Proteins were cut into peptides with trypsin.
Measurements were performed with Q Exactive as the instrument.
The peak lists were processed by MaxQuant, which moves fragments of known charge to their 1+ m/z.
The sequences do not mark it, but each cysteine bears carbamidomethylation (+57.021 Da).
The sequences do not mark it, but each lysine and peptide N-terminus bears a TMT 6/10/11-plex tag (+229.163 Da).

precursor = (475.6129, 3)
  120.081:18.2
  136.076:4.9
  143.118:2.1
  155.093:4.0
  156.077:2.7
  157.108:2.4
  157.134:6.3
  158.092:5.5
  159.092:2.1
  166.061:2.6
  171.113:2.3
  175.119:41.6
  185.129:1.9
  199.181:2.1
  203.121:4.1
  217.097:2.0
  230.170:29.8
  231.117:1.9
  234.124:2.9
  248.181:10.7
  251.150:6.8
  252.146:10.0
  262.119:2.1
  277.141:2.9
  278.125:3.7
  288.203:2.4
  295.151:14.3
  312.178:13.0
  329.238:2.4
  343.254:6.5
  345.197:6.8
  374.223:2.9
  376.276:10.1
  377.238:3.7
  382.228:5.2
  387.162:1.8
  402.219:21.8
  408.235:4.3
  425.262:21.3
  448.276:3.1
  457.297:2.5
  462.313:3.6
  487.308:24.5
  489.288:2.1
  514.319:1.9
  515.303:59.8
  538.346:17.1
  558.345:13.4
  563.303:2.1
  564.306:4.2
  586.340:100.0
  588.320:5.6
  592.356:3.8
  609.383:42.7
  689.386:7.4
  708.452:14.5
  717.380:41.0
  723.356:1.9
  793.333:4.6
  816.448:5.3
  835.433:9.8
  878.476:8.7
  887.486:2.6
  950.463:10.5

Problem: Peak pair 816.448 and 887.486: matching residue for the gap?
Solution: Difference 71.038, in line with alanine (A) (residue mass 71.037).

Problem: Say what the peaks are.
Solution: y1 +R at 175.119; y2 +H at 312.178; y3 +I at 425.262; y4 +I at 538.346; y5 +A at 609.383; y6 +V at 708.452; b1 +D at 345.197; b2 +G at 402.219; b3 +L at 515.303; b4 +A at 586.340; b5 +M at 717.380; b6 +V at 816.448; b7 +A at 887.486; y1-H2O at 157.108; y1-NH3 at 158.092; y2-NH3 at 295.151; y3-NH3 at 408.235; y5-NH3 at 592.356; a2 at 374.223; a3 at 487.308; a4 at 558.345; a5 at 689.386; int GL-CO at 143.118; int LA-CO at 157.134; int GL at 171.113; int LA at 185.129; int MV-CO at 203.121; int MV at 231.117; int IH at 251.150; cleaved tag at 230.170

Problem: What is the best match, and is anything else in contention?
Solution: DGLAMVAIIHR
Certainty: 99%

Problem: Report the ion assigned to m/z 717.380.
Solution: m/z 717.380 is assigned as b5, that is, the first 5 residues (DGLAM), charge 1+.